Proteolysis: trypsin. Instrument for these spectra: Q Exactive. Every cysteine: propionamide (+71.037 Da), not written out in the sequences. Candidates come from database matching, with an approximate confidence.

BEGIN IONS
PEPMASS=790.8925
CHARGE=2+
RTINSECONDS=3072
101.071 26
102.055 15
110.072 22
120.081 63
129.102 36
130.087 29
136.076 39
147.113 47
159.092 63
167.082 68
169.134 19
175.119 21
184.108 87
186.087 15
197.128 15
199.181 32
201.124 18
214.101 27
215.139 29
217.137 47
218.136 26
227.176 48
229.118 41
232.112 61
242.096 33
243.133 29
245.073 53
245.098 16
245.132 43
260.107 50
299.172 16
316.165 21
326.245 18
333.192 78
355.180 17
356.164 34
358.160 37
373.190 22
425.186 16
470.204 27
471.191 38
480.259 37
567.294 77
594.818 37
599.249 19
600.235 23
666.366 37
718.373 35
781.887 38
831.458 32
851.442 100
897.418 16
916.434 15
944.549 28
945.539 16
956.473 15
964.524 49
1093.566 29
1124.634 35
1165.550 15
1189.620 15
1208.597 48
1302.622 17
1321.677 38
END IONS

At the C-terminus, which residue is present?
K (lysine).

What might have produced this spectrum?
QMLDELGQVSFWK
P(correct): 99%
Next best: none close

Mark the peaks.
851.44: y7
333.19: y2
567.29: y4
159.09: imm. W
120.08: imm. F
232.11: a2
260.11: b2
964.52: y8
1208.60: y10
217.14: internal ML-CO
147.11: y1
245.13: internal ML
229.12: internal LD
781.89: precursor-H2O²⁺
471.19: b4-NH3
1321.68: y11
358.16: internal LDE
480.26: y3
666.37: y5
129.10: y1-H2O
356.16: b3-NH3
242.10: b2-H2O
1093.57: y9
243.13: internal EL
215.14: internal EL-CO
130.09: y1-NH3
470.20: b4-H2O
101.07: a1
600.24: b5-NH3
373.19: b3
316.17: y2-NH3
599.25: b5-H2O
201.12: internal LD-CO
355.18: b3-H2O
897.42: b8-H2O
299.17: internal LGQ
186.09: internal GQ
102.06: imm. E

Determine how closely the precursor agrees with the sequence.
The calculated value is m/z 790.8925, and the resulting error is 0.0 ppm.